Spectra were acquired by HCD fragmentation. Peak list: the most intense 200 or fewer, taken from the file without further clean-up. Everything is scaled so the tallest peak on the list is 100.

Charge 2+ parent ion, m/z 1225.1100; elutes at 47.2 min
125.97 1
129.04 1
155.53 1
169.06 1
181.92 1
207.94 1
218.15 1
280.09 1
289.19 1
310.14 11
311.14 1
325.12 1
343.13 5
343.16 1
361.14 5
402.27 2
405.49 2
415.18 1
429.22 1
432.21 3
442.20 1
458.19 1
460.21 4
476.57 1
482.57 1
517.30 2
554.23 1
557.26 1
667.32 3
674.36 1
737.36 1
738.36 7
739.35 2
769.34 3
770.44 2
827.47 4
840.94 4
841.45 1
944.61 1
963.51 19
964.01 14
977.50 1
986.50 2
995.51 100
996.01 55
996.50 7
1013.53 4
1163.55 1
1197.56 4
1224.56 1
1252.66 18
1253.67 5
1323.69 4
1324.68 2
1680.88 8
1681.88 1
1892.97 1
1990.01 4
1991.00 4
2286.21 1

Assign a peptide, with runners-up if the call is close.
SGSEVPPDPM(ox)LAPAAGEGPGVDLAAK, 99%

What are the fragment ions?
995.51  y(21)^2
996.01  y(21)^2 13C
963.51  y(21)-CH4SO^2
1252.66  y(14)
964.01  y(21)-CH4SO^2 13C
310.14  int PPD
1680.88  y(18)
1253.67  y(14) 13C
361.14  b(4)
343.13  b(4)-H2O
1013.53  y(11)
840.94  y(18)^2
1323.69  y(15)
1990.01  y(21)
460.21  b(5)
1197.56  b(12)
1991.00  y(21) 13C
827.47  y(9)
667.32  int PPDPM(ox)L
769.34  b(8)
432.21  a(5)
402.27  y(4)
517.30  y(5)
986.50  y(21)-H2O^2
1324.68  y(15) 13C
770.44  y(8)
1681.88  y(18) 13C
1892.97  y(20)
557.26  b(6)
442.20  b(5)-H2O
841.45  y(18)^2 13C
218.15  y(2)
289.19  y(3)
554.23  int PPDPM(ox)
429.22  int PM(ox)LA
311.14  int PPD 13C

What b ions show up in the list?
b4, b5, b6, b8 and b12.